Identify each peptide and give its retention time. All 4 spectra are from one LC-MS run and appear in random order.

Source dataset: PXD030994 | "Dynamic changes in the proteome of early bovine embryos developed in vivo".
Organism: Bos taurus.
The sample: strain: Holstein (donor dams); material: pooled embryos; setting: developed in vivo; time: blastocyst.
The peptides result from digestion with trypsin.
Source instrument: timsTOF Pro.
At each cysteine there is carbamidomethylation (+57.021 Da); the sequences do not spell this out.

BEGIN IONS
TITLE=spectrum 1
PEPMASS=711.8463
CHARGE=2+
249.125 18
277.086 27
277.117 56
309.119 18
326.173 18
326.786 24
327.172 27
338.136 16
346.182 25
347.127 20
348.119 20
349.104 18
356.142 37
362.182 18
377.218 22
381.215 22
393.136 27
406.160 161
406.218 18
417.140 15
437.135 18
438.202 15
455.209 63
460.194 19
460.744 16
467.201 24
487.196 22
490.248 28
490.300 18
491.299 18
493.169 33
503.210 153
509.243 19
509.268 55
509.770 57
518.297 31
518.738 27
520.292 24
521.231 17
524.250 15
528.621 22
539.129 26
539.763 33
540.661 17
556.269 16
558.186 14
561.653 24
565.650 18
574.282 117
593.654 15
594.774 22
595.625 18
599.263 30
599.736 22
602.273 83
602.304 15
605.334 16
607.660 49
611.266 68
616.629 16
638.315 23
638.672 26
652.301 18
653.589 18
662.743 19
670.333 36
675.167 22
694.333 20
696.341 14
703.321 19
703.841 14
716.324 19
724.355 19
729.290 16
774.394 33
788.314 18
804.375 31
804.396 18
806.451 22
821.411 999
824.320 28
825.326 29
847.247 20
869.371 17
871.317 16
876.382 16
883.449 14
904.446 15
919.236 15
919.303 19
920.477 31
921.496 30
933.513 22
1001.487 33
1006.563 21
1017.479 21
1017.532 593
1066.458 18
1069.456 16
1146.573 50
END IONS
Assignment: FEEPVPLSYEGR 99%
Fragment ions: y7 (821.411) | y9 (1017.532) | b3 (406.160) | b4 (503.210) | a5 (574.282) | b5 (602.273) | y5 (611.266) | int(EEPV) (455.209) | y9++ isotope (509.770) | b2 (277.117) | y9++ (509.268) | y10 (1146.573) | int(EEP) (356.142) | y7-NH3 (804.375) | y8 (920.477) | y11++ (638.315) | y6 (724.355) | a2 (249.125) | y8++ (460.744) | y4 (524.250)
RT: 57.5 min

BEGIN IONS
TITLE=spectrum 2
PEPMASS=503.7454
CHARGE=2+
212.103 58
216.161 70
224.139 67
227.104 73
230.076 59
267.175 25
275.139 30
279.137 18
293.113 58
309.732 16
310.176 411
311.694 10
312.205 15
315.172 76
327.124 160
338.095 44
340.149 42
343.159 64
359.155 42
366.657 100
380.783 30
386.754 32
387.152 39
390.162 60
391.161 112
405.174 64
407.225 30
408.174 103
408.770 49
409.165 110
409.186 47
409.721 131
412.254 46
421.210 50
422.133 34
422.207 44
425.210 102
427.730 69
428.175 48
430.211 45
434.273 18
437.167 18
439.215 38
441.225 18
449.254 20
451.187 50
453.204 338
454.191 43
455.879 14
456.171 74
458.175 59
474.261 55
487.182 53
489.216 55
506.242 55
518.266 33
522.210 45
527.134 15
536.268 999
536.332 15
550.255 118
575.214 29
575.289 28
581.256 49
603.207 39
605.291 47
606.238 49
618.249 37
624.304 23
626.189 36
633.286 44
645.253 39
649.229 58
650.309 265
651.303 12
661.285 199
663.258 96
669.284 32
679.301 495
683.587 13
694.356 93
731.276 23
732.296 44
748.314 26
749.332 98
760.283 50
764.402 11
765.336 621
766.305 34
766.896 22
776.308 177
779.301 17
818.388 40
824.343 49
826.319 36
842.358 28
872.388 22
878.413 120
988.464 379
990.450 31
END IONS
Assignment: QIDNPEYK 99%
Fragment ions: y4 (536.268) | y6 (765.336) | b6-H2O (679.301) | y2 (310.176) | b4-H2O (453.204) | y5 (650.309) | y7 (878.413) | b5-H2O (550.255) | int(DNPE) (456.171) | b2-H2O (224.139) | int(IDN) (343.159) | int(PEY) (390.162) | int(DN) (230.076) | int(NP) (212.103) | int(EY) (293.113) | y5-NH3 (633.286) | b4-NH3 (454.191) | b3-NH3 (340.149) | y3 (439.215) | b7-H2O (842.358) | y6-NH3 (748.314)
RT: 11.5 min

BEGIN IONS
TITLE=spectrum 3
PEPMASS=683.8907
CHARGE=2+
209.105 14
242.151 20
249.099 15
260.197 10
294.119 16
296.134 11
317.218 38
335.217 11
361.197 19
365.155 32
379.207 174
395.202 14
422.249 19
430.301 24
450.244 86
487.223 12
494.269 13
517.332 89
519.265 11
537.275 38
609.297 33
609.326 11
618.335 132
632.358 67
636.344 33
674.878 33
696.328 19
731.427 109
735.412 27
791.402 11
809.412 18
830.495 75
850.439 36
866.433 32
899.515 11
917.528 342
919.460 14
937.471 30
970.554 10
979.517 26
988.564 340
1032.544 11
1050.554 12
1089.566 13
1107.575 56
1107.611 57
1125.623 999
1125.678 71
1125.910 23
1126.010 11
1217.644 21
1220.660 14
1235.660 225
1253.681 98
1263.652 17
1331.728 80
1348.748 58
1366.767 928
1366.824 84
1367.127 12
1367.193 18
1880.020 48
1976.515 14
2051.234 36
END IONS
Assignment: IQHASVVDSLGLK 99%
Fragment ions: y11 (1125.623) | p (1366.767) | y9 (917.528) | y10 (988.564) | y12-H2O (1235.660) | b3 (379.207) | b6-H2O (618.335) | y7 (731.427) | y12 (1253.681) | y5 (517.332) | b4 (450.244) | y8 (830.495) | y6 (632.358) | y11-H2O (1107.611) | b11 (1107.575) | b5 (537.275) | y3 (317.218) | b8 (850.439) | b6 (636.344) | p-H2O++ (674.878) | b9 (937.471) | b7 (735.412) | y4 (430.301) | b2 (242.151) | a4 (422.249) | b3-H2O (361.197) | b9-H2O (919.460) | b12 (1220.660) | int(HASV) (395.202) | int(HA) (209.105) | b11-H2O (1089.566) | b10 (1050.554) | b10-H2O (1032.544) | y9-H2O (899.515) | b5-H2O (519.265) | int(HAS) (296.134) | y10-H2O (970.554) | y2 (260.197)
RT: 41.4 min

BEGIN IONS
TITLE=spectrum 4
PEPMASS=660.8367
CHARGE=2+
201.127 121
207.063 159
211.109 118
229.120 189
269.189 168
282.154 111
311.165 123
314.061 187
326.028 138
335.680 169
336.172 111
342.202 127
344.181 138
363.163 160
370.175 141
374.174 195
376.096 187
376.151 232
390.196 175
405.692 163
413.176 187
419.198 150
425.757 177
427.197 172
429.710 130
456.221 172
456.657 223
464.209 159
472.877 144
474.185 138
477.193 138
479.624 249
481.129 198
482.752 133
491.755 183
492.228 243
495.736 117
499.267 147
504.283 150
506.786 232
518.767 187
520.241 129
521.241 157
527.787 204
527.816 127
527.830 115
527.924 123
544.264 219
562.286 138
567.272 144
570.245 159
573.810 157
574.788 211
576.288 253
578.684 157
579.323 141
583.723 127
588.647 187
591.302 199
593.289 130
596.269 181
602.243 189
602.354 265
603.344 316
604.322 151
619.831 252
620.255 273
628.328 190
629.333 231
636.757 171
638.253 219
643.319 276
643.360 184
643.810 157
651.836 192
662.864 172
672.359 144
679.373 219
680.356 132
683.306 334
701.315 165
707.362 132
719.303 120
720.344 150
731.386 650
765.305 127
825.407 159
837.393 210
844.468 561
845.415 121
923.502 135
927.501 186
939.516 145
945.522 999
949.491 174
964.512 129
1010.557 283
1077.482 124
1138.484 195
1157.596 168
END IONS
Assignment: VEM(+15.99)TLEVLNEK 99%
Fragment ions: y8 (945.522) | y6 (731.386) | y7 (844.468) | y5 (602.354) | b3 (376.151) | p-H2O++ (651.836) | b2 (229.120) | y8-H2O (927.501) | y3 (390.196) | y10-CH4SO (1157.596) | b6-H2O (701.315) | int(TLE) (344.181) | b4 (477.193) | int(LEV) (342.202) | a2 (201.127) | b2-H2O (211.109)
RT: 42.6 min